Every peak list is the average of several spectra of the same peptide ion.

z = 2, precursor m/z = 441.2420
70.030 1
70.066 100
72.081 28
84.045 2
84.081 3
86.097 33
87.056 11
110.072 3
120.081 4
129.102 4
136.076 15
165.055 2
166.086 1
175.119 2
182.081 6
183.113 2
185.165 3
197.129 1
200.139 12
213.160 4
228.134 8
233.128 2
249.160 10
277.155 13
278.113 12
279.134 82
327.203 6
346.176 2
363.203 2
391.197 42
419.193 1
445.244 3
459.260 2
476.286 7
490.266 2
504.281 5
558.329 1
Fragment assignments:
y1 182.081
y2 279.134
b2 277.155
b3 391.197
b4 504.281
a2 249.160
a3 363.203
a4 476.286
int(IV-CO) 185.165
int(VP) 197.129
int(NI-CO) 200.139
int(IV) 213.160
int(NI) 228.134
int(YN) 278.113
int(NIV) 327.203
int(YNIV) 490.266
imm(P) 70.066
imm(V) 72.081
imm(L/I) 86.097
imm(N) 87.056
imm(Y) 136.076
Proposed peptide: LYNIVPY
Match probability: 99%
Alternative assignments: none close
Elemental formula: C44H64N8O11
Calculated mass: 880.4695 Da
Backbone bonds with an ion: 5 of 6
From protein: Serine hydroxymethyltransferase (glyA, P0A825)
Residues: 139-145
Taxon: Escherichia coli

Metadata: Source organism: Escherichia coli. Fragmentation | HCD.